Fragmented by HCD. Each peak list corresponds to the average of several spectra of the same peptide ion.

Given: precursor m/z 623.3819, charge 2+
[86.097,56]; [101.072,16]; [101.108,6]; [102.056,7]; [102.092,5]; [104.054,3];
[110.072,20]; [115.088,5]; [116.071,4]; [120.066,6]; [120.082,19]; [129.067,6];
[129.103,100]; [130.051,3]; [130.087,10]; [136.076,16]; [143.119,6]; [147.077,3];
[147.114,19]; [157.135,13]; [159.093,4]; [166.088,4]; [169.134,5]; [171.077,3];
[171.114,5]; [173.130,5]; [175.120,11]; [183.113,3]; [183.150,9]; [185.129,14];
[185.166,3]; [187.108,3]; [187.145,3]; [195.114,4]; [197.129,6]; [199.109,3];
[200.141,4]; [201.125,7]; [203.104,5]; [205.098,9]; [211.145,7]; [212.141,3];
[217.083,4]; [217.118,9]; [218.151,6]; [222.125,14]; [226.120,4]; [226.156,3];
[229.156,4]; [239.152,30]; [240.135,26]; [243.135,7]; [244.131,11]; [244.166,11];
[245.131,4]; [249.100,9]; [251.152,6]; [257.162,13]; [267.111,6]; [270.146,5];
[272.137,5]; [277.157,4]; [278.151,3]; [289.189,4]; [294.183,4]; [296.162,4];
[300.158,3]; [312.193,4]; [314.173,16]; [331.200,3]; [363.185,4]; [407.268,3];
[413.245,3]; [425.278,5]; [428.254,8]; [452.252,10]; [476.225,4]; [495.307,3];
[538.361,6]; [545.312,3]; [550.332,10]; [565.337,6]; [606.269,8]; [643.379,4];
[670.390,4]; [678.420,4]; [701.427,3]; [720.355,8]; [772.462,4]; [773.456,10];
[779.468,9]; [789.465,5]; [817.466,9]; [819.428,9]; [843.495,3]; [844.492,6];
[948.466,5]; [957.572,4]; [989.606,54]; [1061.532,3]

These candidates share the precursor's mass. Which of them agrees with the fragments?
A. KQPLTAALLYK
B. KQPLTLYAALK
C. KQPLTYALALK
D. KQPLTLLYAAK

Candidate D.

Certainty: 99%
Labelled peaks: 86.10: imm(L/I) | 101.07: imm(Q) | 101.11: a1 | 129.10: y1-H2O | 130.09: y1-NH3 | 136.08: imm(Y) | 147.11: y1 | 200.14: y2-H2O | 201.13: y2-NH3 | 218.15: y2 | 239.15: b2-H2O | 240.14: b2-NH3 | 257.16: b2 | 289.19: y3 | 294.18: int(PLT-H2O) | 312.19: int(PLT) | 331.20: y6-NH3(2+) | 425.28: int(PLTL) | 452.25: y4 | 495.31: y9(2+) | 538.36: int(PLTLL) | 550.33: b10(2+) | 565.34: y5 | 678.42: y6 | 701.43: int(PLTLLY) | 779.47: y7 | 957.57: b8 | 989.61: y9